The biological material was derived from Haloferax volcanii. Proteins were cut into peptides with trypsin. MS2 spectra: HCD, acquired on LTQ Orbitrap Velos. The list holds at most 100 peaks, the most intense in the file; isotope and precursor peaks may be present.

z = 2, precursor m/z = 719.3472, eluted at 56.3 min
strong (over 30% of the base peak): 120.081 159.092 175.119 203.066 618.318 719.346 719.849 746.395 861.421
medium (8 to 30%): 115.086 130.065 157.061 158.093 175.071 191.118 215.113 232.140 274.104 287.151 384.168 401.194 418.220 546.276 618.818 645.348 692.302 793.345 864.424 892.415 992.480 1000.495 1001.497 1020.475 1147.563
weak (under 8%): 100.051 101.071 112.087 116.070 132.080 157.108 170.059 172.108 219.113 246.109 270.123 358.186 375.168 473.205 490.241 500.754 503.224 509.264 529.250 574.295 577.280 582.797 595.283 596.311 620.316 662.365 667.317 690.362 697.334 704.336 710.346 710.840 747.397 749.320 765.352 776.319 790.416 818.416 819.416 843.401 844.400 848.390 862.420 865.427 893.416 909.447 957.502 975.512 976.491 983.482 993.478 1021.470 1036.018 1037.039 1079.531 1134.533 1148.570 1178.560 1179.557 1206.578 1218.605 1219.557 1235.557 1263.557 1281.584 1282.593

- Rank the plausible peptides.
  #1 SDAFRDTVQWGR - 99%

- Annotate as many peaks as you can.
  719.346: prec++ | 618.318: y10++ | 719.849: prec++ M+1 | 861.421: y7 | 746.395: y6 | 159.092: W immonium | 203.066: b2 | 120.081: F immonium | 175.119: y1 | 618.818: y10++ M+1 | 1000.495: y8-NH3 | 274.104: b3 | 1020.475: b9 | 892.415: b8 | 546.276: y4 | 864.424: a8 | 418.220: y3 | 158.093: y1-NH3 | 1147.563: y9-NH3 | 992.480: a9 | 645.348: y5 | 401.194: y3-NH3 | 232.140: y2 | 215.113: y2-NH3 | 191.118: internal AF-CO | 793.345: b7 | 692.302: b6 | 1001.497: y8-NH3 M+1 | 175.071: a2 | 112.087: R-NH3 immonium | 1021.470: b9 M+1 | 862.420: y7 M+1 | 747.397: y6 M+1 | 1148.570: y9-NH3 M+1 | 1218.605: y10-NH3 | 893.416: b8 M+1 | 765.352: a7 | 710.840: prec-NH3++ | 101.071: Q immonium | 219.113: internal AF | 509.264: y8++ | 844.400: y7-NH3 | 529.250: y4-NH3 | 710.346: prec-H2O++ | 993.478: a9 M+1 | 865.427: a8 M+1 | 500.754: y8-NH3++ | 667.317: y11-NH3++ | 776.319: b7-NH3 | 157.108: y1-H2O | 246.109: a3 | 490.241: internal DAFR | 582.797: y9++